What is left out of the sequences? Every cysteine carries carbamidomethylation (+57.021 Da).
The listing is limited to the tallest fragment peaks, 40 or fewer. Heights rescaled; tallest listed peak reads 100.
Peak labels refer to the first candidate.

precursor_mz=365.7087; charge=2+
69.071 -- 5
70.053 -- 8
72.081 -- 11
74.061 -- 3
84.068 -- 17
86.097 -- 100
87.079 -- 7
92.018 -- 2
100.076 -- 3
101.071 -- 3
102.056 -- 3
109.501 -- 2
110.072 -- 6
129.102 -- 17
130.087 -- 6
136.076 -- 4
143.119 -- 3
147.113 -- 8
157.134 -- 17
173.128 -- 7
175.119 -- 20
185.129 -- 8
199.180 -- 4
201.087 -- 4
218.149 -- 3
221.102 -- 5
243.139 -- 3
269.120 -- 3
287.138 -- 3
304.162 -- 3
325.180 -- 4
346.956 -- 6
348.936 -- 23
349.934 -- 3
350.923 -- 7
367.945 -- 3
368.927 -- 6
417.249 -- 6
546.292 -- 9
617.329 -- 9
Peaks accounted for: y1 at 147.113 | y2 at 218.149 | y4 at 417.249 | y5 at 546.292 | y6 at 617.329 | b2 at 185.129 | y1-H2O at 129.102 | y1-NH3 at 130.087 | a2 at 157.134 | int. AE at 201.087 | immonium L/I at 86.097 | immonium Q at 101.071 | immonium E at 102.056
Likeliest peptide: LAEAQAK [99%]
Monoisotopic mass: 729.4021 Da | Precursor mass error: +1.0 ppm | Share of listed intensity explained: 53% | Backbone bonds with an ion: 5 of 6 | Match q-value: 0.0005 | Measured neutral mass: 729.403 Da | Order taken from the database: A4-Q5

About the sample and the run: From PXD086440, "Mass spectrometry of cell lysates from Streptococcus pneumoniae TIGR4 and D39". The study's record names Streptococcus pneumoniae TIGR4 and Streptococcus pneumoniae D39. Recorded for this sample: strain: TIGR4; genotype: wild type; material: cell lysate; extract: size-exclusion fractions 4-5, >10 kDa, SDS-PAGE band. The proteins underwent trypsin digestion. Mass spectrometer: Q Exactive HF.